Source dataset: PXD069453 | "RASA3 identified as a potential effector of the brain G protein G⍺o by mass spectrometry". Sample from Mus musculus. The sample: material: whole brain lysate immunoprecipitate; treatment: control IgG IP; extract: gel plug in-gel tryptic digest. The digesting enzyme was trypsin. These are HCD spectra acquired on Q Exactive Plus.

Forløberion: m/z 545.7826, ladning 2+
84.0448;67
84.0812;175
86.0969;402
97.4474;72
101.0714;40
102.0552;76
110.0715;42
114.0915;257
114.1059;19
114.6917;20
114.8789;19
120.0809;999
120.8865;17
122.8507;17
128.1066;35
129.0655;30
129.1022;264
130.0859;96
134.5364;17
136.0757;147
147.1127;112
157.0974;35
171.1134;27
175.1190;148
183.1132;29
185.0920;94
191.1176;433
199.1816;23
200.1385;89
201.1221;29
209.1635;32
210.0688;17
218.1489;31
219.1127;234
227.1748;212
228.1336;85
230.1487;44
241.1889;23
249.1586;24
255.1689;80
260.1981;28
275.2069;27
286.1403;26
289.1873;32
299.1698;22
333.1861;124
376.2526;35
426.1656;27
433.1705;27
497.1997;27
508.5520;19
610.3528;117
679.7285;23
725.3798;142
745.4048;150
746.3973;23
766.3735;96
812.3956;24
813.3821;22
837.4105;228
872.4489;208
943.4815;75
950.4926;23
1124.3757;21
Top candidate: FAFDYATKK, firm
Modifications: none
Molecular formula: C53H75N11O14
Neutral mass: 1089.551 Da
Order not fixed by the main ion series: Y5-A6
Peak identities: 147.1127 -> y1, 275.2069 -> y2, 376.2526 -> y3, 610.3528 -> y5, 725.3798 -> y6, 872.4489 -> y7, 943.4815 -> y8, 219.1127 -> b2, 129.1022 -> y1-H2O, 130.0859 -> y1-NH3, 191.1176 -> a2, 230.1487 -> internal TK, 426.1656 -> internal FDY, 497.1997 -> internal AFDY, 84.0812 -> imm(K-NH3), 120.0809 -> imm(F), 136.0757 -> imm(Y)